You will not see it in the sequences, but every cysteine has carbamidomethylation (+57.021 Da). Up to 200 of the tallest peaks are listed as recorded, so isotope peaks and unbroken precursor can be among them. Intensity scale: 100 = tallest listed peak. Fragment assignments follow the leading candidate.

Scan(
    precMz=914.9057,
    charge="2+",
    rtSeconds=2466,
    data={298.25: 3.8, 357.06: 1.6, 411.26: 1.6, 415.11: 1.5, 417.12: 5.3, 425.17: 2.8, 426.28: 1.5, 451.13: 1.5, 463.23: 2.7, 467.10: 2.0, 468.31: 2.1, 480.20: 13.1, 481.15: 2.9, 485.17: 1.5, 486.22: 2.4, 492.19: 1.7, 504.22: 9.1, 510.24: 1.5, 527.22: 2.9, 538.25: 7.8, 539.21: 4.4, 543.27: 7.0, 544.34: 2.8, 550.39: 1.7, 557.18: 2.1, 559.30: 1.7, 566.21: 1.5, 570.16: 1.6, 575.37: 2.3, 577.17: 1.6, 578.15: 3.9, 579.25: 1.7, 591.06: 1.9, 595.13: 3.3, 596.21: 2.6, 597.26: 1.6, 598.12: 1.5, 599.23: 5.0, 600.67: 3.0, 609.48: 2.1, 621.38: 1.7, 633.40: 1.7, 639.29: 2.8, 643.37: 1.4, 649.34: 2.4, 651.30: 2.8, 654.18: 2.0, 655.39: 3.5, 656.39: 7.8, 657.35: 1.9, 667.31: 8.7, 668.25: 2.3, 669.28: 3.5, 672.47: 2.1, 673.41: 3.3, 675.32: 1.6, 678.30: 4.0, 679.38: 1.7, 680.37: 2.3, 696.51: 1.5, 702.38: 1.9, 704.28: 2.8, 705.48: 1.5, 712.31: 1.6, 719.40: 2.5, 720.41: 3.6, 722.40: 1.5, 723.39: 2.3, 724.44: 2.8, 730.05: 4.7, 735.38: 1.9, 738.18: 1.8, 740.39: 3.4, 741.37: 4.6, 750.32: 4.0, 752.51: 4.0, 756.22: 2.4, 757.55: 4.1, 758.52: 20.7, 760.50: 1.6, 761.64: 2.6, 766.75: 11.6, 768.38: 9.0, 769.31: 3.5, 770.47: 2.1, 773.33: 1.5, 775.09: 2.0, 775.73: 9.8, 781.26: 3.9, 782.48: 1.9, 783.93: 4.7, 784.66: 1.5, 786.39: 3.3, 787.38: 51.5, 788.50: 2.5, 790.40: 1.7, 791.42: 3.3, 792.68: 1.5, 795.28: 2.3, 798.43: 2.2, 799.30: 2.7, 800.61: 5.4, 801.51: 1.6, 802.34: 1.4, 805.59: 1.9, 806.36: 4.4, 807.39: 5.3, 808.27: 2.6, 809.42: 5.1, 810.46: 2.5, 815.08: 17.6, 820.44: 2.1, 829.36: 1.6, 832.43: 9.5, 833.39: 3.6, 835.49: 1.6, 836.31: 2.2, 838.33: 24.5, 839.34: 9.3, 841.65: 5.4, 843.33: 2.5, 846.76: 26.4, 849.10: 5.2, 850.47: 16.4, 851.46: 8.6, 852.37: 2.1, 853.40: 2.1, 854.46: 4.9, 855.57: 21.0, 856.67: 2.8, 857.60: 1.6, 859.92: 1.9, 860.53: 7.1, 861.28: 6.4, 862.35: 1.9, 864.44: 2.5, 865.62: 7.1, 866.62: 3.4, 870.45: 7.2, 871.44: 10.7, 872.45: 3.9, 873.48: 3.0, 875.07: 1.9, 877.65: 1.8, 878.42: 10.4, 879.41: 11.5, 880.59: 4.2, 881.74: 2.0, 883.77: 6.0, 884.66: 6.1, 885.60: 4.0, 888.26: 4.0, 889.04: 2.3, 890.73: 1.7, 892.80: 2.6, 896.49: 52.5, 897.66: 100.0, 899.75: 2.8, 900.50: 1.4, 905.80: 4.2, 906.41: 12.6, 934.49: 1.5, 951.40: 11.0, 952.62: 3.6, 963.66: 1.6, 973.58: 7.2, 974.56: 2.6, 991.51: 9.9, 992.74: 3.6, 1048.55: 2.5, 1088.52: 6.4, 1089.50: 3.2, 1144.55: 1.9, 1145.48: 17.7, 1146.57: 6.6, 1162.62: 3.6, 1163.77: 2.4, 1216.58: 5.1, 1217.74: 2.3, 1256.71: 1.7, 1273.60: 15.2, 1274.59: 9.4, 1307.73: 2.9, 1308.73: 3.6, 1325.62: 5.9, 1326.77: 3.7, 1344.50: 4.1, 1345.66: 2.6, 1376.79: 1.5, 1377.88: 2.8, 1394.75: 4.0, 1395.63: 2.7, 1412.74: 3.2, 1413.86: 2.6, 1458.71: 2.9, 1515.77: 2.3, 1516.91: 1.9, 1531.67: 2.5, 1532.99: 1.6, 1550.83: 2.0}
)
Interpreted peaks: 417.12 [y3] | 468.31 [b5-NH3] | 486.22 [y4-H2O] | 504.22 [y4] | 538.25 [b6-H2O] | 656.39 [a8] | 667.31 [y5 or b8-NH3] | 723.39 [b9-H2O] | 724.44 [b9-NH3] | 741.37 [b9] | 758.52 [y15++] | 781.26 [y6] | 815.08 [y16++] | 838.33 [y7] | 839.34 [y7 iso1] | 850.47 [y17++ or a10] | 855.57 [b17++] | 878.42 [b10] | 951.40 [y8] | 973.58 [b11-H2O] | 991.51 [b11] | 1048.55 [b12] | 1088.52 [y9] | 1089.50 [y9 iso1] | 1145.48 [y10] | 1146.57 [y10 iso1] | 1162.62 [b13] | 1163.77 [b13 iso1] | 1216.58 [y11] | 1217.74 [y11 iso1] | 1273.60 [y12] | 1274.59 [y12 iso1] | 1325.62 [b14] | 1326.77 [b14 iso1] | 1344.50 [y13] | 1345.66 [y13 iso1] | 1394.75 [b15-H2O] | 1412.74 [b15] | 1413.86 [b15 iso1] | 1458.71 [y14]
Putative IDs:
  EALGNAGAGHIGNYSHCT - confident, 99%
Mass error: +0.5 ppm | Bonds covered: 15 of 17 | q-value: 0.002 | Protein match: GTP cyclohydrolase 1 type 2 homolog (HNR31_000261, A0A7V9Z3R7) | Location: 154-171 | Species: Thermaerobacillus caldiproteolyticus | Neutral mass: 1827.797 Da | Residues the ladder does not order: E1-A2, H16-C17

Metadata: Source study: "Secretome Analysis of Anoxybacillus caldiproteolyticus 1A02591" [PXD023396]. Species of origin: Thermaerobacillus caldiproteolyticus. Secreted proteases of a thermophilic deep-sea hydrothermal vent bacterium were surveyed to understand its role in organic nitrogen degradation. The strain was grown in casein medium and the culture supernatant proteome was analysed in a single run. Sample details: strain: 1A02591; material: culture supernatant (secretome); medium: casein medium (0.3% casein, 0.2% yeast extract, artificial seawater, pH 7.5); time: 12 h growth at 55°C; extract: TCA/acetone precipitated proteins, trypsin digest; genome: JAEILW000000000. Proteolysis was carried out with trypsin. Which instrument and fragmentation? LTQ Orbitrap Elite and CID. Low-resolution MS/MS; allow 0.5 m/z on fragment masses.